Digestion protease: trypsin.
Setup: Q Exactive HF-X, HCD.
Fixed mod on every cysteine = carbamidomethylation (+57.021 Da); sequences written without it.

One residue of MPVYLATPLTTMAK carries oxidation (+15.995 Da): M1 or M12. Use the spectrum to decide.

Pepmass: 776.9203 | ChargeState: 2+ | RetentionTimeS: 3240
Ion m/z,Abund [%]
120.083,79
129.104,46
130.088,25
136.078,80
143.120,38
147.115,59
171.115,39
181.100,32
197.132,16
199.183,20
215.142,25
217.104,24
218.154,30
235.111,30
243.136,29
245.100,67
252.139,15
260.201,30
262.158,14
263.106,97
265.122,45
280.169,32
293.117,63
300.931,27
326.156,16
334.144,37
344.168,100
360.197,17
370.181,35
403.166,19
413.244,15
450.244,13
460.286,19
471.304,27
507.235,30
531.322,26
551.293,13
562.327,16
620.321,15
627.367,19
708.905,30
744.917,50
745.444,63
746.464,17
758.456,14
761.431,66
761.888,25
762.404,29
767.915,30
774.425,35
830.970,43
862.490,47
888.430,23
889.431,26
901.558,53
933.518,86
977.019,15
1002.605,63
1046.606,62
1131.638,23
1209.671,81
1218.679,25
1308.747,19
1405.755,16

Looking at b3 at 344.168, y9 at 933.518 and y11 at 1209.671, the match is with M1, not with M12. The modification is placed on M1, which gives M[+15.9949]PVYLATPLTTMAK.

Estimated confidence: 0.99
Fragment annotation: 147.115 = y1; 218.154 = y2; 450.244 = y4; 551.293 = y5; 761.431 = y7; 862.490 = y8; 933.518 = y9; 1046.606 = y10; 1209.671 = y11; 1308.747 = y12; 245.100 = b2; 344.168 = b3; 507.235 = b4; 620.321 = b5; 129.104 = y1-H2O; 130.088 = y1-NH3; 181.100 = b2-CH4SO; 280.169 = b3-CH4SO; 326.156 = b3-H2O; 217.104 = a2; 744.917 = precursor-CH4SO 2+; 767.915 = precursor-H2O 2+; 360.197 = internal PVY; 413.244 = internal TPLT; 136.078 = immonium Y
Probable second peptide in the scan: FDASETGVTLAAELK, charge 2, m/z 776.41; its peaks: 260.201 = y2; 263.106 = b2; 334.144 = b3; 460.286 = y4; 531.322 = y5; 1131.638 = y11; 1218.679 = y12